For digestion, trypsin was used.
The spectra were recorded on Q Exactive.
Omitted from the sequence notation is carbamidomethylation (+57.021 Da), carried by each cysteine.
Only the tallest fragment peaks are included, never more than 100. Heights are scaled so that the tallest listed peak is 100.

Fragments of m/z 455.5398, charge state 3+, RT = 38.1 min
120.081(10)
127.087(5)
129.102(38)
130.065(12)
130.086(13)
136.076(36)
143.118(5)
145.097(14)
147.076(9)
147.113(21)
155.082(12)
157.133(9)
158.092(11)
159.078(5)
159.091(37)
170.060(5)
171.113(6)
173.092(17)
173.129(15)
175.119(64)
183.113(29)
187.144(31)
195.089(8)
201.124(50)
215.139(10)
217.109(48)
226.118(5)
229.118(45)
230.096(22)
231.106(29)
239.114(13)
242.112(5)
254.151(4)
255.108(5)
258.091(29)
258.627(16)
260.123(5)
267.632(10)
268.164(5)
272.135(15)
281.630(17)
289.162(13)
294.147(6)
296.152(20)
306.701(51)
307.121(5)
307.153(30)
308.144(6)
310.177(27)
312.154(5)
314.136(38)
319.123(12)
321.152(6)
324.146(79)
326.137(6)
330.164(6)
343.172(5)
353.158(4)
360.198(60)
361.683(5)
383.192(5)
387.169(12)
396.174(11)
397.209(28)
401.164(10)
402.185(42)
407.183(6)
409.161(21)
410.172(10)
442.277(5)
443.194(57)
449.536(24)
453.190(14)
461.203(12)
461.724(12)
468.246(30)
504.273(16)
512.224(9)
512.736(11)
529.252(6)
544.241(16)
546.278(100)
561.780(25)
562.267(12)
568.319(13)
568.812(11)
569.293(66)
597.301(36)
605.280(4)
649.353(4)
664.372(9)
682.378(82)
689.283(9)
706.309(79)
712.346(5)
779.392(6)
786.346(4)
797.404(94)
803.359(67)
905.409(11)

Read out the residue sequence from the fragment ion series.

The precursor m/z of 455.5398 at charge 3+ translates to a neutral mass of 1363.598 Da.

With water plus a proton (19.018) as the starting point, the y ladder from the C-terminus reads:
y1 175.119: +156.101 = R
y2 289.162: +114.043 = N
y3 360.198: +71.036 = A
y4 546.278: +186.080 = W
y5 706.309: +160.031 = C(+57.02)
y6 803.359: +97.050 = P
Delta mass, final y ion to intact peptide (MH+): 561.25 = a gap (residues unknown)

The b-ion series, read from the N-terminus, with a start of 1.007 (one proton):
b2 324.146: +323.139 = perhaps H + W (order unknown)
b3 461.203: +137.057 = H

Across the two ladders, b 461.203 to the complement of y 803.359: 101.05 = T

From these steps alone: (323.139 Da)HTPCWANR.

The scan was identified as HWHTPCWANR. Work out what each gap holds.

- HW: calculated 323.138, observed 323.139
Calculated mass 1363.599 Da; observed 1363.598 Da.

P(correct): 0.99
Peak assignments:
| m/z | ion |
|---|---|
| 546.278 | y4 |
| 324.146 | b2 |
| 706.309 | y5 |
| 803.359 | y6 |
| 175.119 | y1 |
| 360.198 | y3 |
| 443.194 | b3-H2O |
| 402.185 | y6²⁺ |
| 159.091 | imm. W |
| 231.106 | b3²⁺ |
| 449.536 | precursor-H2O³⁺ |
| 296.152 | a2 |
| 281.630 | b4²⁺ |
| 544.241 | b4-H2O |
| 272.135 | y2-NH3 |
| 289.162 | y2 |
| 461.203 | b3 |
| 158.092 | y1-NH3 |
| 401.164 | b6-H2O²⁺ |
| 410.172 | b6²⁺ |
| 689.283 | y5-NH3 |
| 321.152 | b5-H2O²⁺ |
| 529.252 | y4-NH3 |
| 343.172 | y3-NH3 |